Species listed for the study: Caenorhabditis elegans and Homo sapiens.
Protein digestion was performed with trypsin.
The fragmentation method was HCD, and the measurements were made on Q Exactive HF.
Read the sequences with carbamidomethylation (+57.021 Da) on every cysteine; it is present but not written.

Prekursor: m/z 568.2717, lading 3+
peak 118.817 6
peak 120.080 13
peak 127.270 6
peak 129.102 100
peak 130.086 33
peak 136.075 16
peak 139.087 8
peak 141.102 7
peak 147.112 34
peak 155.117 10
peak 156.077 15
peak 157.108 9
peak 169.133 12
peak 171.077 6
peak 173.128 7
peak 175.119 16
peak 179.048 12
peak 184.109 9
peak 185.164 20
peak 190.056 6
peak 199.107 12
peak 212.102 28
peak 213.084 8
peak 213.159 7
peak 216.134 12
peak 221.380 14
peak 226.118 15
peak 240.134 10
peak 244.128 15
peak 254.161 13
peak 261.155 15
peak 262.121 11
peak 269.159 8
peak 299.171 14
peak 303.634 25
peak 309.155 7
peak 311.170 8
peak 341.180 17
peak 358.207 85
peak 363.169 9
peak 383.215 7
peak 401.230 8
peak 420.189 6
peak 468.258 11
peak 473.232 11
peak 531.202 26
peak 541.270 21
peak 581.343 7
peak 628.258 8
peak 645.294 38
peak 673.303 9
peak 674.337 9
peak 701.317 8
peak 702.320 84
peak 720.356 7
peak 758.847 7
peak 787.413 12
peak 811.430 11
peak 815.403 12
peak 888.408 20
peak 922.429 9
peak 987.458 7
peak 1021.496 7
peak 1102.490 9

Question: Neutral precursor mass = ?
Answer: The value is 1701.793 Da, the product of (m/z − 1.00728) and 3.

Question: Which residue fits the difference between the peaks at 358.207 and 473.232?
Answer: The spacing of 115.025 matches aspartate (D), whose residue mass is 115.027.

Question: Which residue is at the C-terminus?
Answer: Lysine [K].

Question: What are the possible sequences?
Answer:
- RPFEDGLGDDKDPNK [99%]

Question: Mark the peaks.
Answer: 120.080 imm F | 129.102 y1-H2O | 130.086 y1-NH3 | 147.112 y1 | 184.109 int(PN-CO) | 212.102 int(PN) | 244.128 y2-NH3 | 254.161 b2 | 261.155 y2 | 341.180 y3-NH3 | 358.207 y3 | 383.215 b3-H2O | 401.230 b3 | 473.232 y4 | 645.294 b5 | 673.303 b12(2+) | 702.320 b6 | 787.413 a7 | 815.403 b7 | 888.408 y8 | 987.458 b9

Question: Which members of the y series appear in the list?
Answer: y1, y2, y3, y4 and y8.

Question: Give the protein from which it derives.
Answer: Spermatid perinuclear RNA-binding protein (STRBP, Q96SI9, Homo sapiens), residues 357 to 371.

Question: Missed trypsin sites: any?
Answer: 1, on the C-terminal side of K11.